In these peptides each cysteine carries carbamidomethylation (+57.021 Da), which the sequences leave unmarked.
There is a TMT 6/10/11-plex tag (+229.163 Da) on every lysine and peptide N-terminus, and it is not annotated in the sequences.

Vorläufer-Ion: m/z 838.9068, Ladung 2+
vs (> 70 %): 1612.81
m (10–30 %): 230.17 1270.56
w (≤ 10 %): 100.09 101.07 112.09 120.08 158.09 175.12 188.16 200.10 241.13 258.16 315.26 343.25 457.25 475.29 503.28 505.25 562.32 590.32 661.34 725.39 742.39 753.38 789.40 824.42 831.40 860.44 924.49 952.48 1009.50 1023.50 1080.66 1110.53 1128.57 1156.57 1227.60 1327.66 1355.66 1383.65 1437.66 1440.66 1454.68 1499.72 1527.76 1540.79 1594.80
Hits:
1. ICSYAQGFAQM(+15.99)R | 99%
Modified residues: oxidation on M11
Elemental formula: C69[13C]4H114N19[15N]O21S2
Mass error: -1.4 ppm
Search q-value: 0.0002
Protein match: 6-phosphogluconate dehydrogenase, decarboxylating (gnd, Q931R3)
Location: 329-340
Taxon: Staphylococcus aureus
Measured neutral mass: 1675.799 Da
Order not shown by the fragments: none
Ion assignments:
* 175.12 = y1
* 343.25 = b1
* 503.28 = b2
* 590.32 = b3
* 753.38 = b4
* 824.42 = b5
* 952.48 = b6
* 1009.50 = b7
* 1156.57 = b8
* 1227.60 = b9
* 1355.66 = b10
* 158.09 = y1-NH3
* 258.16 = y2-CH4SO
* 457.25 = y4-CH4SO
* 661.34 = y6-CH4SO
* 789.40 = y7-CH4SO
* 860.44 = y8-CH4SO
* 1023.50 = y9-CH4SO
* 1110.53 = y10-CH4SO
* 1270.56 = y11-CH4SO
* 315.26 = a1
* 475.29 = a2
* 562.32 = a3
* 725.39 = a4
* 924.49 = a6
* 1128.57 = a8
* 1327.66 = a10
* 101.07 = immonium Q
* 112.09 = immonium R-NH3
* 120.08 = immonium F
* 230.17 = whole tag

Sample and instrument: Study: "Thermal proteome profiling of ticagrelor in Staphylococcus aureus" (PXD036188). Organism: Staphylococcus aureus. Sample details: tmt mix: ticagrelor doses and temperatures (2D thermal proteome profiling). Digestion enzyme: trypsin. Acquisition was done on Q Exactive.